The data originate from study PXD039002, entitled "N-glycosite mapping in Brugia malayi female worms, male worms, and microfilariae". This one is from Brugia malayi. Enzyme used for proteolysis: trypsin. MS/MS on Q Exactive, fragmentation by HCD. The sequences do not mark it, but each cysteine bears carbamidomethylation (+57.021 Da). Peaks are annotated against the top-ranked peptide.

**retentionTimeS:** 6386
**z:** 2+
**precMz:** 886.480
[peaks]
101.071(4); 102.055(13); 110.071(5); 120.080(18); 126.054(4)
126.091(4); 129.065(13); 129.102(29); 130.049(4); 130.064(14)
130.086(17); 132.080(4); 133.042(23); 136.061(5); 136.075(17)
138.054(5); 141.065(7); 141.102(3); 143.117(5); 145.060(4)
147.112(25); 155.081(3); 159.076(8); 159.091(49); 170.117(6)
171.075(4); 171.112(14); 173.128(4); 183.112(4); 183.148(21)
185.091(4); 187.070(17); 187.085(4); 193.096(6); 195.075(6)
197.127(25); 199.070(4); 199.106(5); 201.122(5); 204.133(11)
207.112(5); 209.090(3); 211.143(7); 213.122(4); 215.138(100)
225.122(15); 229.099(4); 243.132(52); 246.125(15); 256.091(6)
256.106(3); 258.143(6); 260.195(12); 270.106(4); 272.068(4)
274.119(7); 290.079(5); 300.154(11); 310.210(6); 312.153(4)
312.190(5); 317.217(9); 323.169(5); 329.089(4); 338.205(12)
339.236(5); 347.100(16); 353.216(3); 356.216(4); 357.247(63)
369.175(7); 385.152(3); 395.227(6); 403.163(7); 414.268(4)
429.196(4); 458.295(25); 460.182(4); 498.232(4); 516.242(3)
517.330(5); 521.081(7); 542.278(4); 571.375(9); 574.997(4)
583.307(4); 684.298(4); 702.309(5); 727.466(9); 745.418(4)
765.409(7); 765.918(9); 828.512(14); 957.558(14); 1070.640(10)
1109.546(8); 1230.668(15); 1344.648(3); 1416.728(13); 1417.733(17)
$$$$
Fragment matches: y1 at 147.112 | y2 at 260.195 | y3 at 357.247 | y4 at 458.295 | y5 at 571.375 | y7 at 727.466 | y8 at 828.512 | y9 at 957.558 | y10 at 1070.640 | y11 at 1230.668 | y13 at 1416.728 | y14 2+ at 765.409 | b2 at 243.132 | b3 at 356.216 | b5 at 542.278 | b6 at 702.309 | y1-H2O at 129.102 | y1-NH3 at 130.086 | y3-H2O at 339.236 | b2-H2O at 225.122 | b3-H2O at 338.205 | b4-H2O at 395.227 | b6-H2O at 684.298 | a1 at 102.055 | a2 at 215.138 | internal TG-H2O at 141.065 | internal IG-CO at 143.117 | internal TG at 159.076 | internal IG at 171.112 | internal PL-CO at 183.148 | internal GE at 187.070 | internal TP at 199.106 | internal PL at 211.143 | internal CL-CO at 246.125 | internal TGV at 258.143 | internal EC-H2O at 272.068 | internal CL at 274.119 | internal EC at 290.079 | internal IGE at 300.154 | internal LTP at 312.190 | internal GEC-H2O at 329.089 | internal GEC at 347.100 | internal ECL-H2O at 385.152 | internal ECL at 403.163 | internal IGEC at 460.182 | imm. C(cam) at 133.042 | y13 isotope at 1417.733
Peptide call: ELIGECLETGVLTPLK
Confidence in the match: high
Modified residues: only the fixed ones
Calculated mass: 1770.9437 Da
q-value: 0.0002
Protein: Phosphoenolpyruvate carboxykinase [GTP] (bma-pck-1, A0A0J9XT10)
Residues: 122-137
Protein's organism: Brugia malayi
Stretches of unproven order: E1-L2, G4-E5, G10-V11